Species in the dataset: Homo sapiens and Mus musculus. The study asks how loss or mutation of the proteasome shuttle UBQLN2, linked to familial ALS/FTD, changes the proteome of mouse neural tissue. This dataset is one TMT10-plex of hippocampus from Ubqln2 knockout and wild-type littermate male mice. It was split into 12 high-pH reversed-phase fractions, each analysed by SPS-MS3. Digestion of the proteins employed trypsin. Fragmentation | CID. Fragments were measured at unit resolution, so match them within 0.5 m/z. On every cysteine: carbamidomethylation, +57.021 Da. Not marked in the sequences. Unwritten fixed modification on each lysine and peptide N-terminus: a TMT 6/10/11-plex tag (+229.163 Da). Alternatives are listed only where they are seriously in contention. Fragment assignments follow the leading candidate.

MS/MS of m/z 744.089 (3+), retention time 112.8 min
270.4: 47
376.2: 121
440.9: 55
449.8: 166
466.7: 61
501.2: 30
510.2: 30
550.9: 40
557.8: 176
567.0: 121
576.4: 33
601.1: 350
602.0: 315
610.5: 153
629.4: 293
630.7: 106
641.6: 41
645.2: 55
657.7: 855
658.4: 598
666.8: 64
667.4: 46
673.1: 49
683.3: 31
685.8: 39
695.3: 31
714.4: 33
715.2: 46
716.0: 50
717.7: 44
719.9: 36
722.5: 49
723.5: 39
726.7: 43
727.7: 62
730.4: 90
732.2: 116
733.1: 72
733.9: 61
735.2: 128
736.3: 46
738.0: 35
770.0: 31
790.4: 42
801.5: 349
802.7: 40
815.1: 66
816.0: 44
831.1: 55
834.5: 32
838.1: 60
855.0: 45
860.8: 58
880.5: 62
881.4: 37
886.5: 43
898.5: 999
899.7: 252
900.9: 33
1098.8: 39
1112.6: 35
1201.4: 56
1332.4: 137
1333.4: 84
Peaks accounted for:
- y7, 898.5
- b11-H2O++, 657.7
- b10-H2O++, 601.1
- y6 or b14++, 801.5
- y4, 629.4
- b9-H2O++, 557.8
- y7++, 449.8
- b10++, 610.5
- y1, 376.2
- b9++, 567.0
- y5, 730.4
- y7-H2O, 880.5
- y7-H2O 13C, 881.4
- y15++, 834.5
Leading candidate: MDSAVQASLSLPATPVGK (99%)
Elemental formula: C92[13C]8H170N22[15N]2O30S
Theoretical neutral mass: 2229.2444 Da
Intensity explained: 51%
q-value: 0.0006
Residues whose order the peaks leave open: M1-S3, A4-L9, P12-A13, P15-G17